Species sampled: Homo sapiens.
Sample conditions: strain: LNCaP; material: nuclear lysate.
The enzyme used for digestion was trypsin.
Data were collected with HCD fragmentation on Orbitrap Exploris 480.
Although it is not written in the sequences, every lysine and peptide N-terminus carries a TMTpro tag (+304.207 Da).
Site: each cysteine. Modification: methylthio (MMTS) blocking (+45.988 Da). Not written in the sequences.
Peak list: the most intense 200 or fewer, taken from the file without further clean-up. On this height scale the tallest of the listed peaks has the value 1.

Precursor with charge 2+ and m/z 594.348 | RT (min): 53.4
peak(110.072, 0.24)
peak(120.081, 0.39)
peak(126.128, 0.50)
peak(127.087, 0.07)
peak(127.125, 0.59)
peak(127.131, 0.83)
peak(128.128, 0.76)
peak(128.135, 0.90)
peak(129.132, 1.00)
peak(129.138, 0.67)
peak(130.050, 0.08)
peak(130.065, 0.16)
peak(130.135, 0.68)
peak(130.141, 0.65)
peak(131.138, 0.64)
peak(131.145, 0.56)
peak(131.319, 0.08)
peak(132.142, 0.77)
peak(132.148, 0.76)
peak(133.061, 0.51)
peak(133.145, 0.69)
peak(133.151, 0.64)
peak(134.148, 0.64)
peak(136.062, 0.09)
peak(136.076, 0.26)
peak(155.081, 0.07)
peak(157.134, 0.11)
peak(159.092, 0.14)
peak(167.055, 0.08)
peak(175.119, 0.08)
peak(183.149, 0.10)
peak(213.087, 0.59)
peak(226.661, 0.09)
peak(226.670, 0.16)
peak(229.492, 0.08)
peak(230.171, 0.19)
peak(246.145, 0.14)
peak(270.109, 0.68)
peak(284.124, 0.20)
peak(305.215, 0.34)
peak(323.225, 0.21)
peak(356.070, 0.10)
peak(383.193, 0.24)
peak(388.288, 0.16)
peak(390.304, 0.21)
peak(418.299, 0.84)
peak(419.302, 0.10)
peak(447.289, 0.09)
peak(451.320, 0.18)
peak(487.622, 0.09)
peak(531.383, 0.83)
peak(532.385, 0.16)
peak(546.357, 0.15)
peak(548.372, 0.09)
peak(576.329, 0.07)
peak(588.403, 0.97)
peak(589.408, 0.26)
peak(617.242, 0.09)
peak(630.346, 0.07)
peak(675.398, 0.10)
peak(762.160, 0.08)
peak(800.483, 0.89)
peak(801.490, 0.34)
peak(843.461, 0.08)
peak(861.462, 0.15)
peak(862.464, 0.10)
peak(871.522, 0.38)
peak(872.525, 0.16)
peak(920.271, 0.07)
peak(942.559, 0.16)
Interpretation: LLGPDAAIN (99%)
Modifications: only the fixed ones
Chemical formula: C47[13C]7H91N11[15N]2O16
Calculated monoisotopic mass: 1186.6882 Da
Matched intensity: 80%
Bonds covered: 6 of 8
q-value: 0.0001
From protein: Dynactin subunit 2 (DCTN2, Q13561)
Residues: 157-165
Organism: Homo sapiens
Neutral mass: 1186.681 Da
Cleavage: one end was not made by the enzyme
What each peak is:
126.13  reporter
127.09  int. GP-CO
127.13  reporter
127.13  reporter
128.13  reporter
128.14  reporter
129.13  reporter
129.14  reporter
130.14  reporter
130.14  reporter
131.14  reporter
131.15  reporter
132.14  reporter
132.15  reporter
133.15  reporter
133.15  reporter
134.15  reporter
155.08  int. GP
213.09  int. PD
246.15  y2
270.11  int. GPD
284.12  int. PDA
305.22  tag ion
383.19  int. LGPD
390.30  a1
418.30  b1
419.30  b1 13C
531.38  b2
532.39  b2 13C
588.40  b3
589.41  b3 13C
800.48  b5
801.49  b5 13C
871.52  b6
872.53  b6 13C
942.56  b7